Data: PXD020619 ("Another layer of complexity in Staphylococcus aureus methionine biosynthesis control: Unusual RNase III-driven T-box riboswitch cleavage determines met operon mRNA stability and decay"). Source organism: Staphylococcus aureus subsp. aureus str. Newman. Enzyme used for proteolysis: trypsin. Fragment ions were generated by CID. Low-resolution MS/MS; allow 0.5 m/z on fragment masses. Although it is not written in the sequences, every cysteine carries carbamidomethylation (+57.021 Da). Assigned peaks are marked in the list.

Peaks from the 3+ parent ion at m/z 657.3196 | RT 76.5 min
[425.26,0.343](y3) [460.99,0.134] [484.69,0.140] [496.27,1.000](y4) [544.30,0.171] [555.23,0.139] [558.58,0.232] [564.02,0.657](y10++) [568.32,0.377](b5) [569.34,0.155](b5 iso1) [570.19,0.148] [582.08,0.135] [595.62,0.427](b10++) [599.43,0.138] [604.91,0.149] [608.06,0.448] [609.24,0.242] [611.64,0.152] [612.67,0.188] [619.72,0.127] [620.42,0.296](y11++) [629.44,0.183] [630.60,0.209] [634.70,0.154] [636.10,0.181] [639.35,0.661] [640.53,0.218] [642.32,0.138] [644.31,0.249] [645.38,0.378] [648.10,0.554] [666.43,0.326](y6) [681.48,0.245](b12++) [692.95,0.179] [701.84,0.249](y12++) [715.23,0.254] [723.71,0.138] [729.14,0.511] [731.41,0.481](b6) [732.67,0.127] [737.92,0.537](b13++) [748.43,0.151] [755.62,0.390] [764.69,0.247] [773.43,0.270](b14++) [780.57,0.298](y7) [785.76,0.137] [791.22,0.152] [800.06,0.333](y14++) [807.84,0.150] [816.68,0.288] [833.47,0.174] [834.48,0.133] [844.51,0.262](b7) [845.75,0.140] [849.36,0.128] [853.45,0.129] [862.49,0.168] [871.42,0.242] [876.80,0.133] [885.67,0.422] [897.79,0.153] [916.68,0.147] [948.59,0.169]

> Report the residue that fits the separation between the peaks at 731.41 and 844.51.
It works out to 113.10, which fits leucine or isoleucine (L/I) (residue mass 113.08).

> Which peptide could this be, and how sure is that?
KDQPVYLCDANGIASYR
Match confidence: almost certain

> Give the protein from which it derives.
Uncharacterized protein (NWMN_1438, A0A0H3K8R8), residues 81 to 97.